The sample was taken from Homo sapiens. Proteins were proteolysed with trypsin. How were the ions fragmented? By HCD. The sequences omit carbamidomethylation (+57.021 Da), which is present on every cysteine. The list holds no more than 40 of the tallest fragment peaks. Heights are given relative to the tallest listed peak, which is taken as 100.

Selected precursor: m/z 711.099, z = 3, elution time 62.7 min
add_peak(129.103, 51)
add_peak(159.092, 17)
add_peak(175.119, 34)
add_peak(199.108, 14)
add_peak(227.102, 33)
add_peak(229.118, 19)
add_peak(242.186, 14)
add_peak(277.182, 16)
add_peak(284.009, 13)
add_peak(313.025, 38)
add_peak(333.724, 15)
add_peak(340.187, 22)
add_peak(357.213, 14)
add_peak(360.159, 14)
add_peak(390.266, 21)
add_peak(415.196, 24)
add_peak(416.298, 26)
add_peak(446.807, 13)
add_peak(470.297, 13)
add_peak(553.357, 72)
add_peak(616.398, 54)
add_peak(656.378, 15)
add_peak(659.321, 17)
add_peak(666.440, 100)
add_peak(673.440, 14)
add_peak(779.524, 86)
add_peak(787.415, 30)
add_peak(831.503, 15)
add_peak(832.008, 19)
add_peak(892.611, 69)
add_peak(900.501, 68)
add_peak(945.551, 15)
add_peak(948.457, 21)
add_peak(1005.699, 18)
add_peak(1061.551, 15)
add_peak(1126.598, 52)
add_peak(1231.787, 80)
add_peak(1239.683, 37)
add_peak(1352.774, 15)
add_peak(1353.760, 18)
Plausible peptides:
1. KLDLWMLPEILIIHLKR: secure
Elemental formula: C102H171N25O22S; Calculated mass: 2130.2751 Da; Backbone bonds with an ion: 13 of 16; Observed mass: 2130.275 Da; Residues whose order the peaks leave open: K1-L2, P8-E9, L15-K16
Fragment ions:
666.440  y5
779.524  y6
1231.787  y10
553.357  y4
892.611  y7
900.501  b7
616.398  y10++
1126.598  b9
1239.683  b10
175.119  y1
227.102  internal-PE
787.415  b6
416.298  y3
415.196  internal-DLW
340.187  b3-NH3
390.266  y6++
832.008  y13++ 13C
229.118  internal-LD
1005.699  y8
159.092  immonium W
277.182  y4++
656.378  b5
1352.774  b11
333.724  y5++
831.503  y13++
945.551  y15++
357.213  b3
242.186  b2
199.108  internal-PE-CO
470.297  b4
446.807  y7++